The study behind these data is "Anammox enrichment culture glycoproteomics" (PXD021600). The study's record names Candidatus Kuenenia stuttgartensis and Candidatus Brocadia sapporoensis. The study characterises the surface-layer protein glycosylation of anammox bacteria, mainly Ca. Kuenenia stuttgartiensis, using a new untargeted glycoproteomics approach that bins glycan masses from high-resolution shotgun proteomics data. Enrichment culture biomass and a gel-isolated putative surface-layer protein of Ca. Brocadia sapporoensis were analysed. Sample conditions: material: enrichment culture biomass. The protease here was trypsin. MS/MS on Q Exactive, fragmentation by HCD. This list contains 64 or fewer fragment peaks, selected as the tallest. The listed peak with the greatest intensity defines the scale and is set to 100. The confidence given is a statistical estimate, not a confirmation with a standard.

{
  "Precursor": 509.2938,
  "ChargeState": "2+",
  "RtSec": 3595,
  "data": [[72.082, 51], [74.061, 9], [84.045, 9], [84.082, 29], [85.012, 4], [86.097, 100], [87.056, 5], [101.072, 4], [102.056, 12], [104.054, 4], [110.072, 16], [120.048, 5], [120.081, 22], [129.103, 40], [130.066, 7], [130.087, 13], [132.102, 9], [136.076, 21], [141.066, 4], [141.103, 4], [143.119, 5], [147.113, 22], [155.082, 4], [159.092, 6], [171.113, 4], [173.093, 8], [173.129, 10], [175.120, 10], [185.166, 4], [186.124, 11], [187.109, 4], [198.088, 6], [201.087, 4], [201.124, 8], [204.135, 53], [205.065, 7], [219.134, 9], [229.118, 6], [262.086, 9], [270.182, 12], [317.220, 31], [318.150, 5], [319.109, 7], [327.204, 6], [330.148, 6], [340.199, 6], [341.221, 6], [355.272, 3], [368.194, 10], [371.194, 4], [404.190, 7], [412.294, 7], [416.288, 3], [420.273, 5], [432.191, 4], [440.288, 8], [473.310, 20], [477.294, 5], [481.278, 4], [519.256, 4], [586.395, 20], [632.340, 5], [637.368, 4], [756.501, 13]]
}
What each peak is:
m/z 147.113: y1 +K
m/z 204.135: y2 +G
m/z 317.220: y3 +I
m/z 416.288: y4 +V
m/z 473.310: y5 +G
m/z 586.395: y6 +L
m/z 756.501: y8 +GL
m/z 262.086: b3 +GGM[Oxidation]
m/z 319.109: b4 +G
m/z 432.191: b5 +L
m/z 129.103: y1-H2O
m/z 130.087: y1-NH3
m/z 186.124: y2-H2O
m/z 187.109: y2-NH3
m/z 198.088: b3-CH4SO
m/z 368.194: b5-CH4SO
m/z 481.278: b6-CH4SO
m/z 637.368: b8-CH4SO
m/z 87.056: a2
m/z 477.294: p-CH4SO++
m/z 143.119: int. GL-CO
m/z 171.113: int. GL
m/z 205.065: int. GM[Oxidation]
m/z 270.182: int. LGV
m/z 318.150: int. M[Oxidation]GL
m/z 327.204: int. GVIG
m/z 341.221: int. GLLG
m/z 72.082: imm V
m/z 84.082: imm K-NH3
m/z 86.097: imm L/I
m/z 104.054: imm M
Shortlist:
1. GGM[Oxidation]GLLGVIGK, almost certain
Explained intensity: 67% | Cleavages seen: 8 of 10 | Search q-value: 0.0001 | Residues the ladder does not order: G1-M3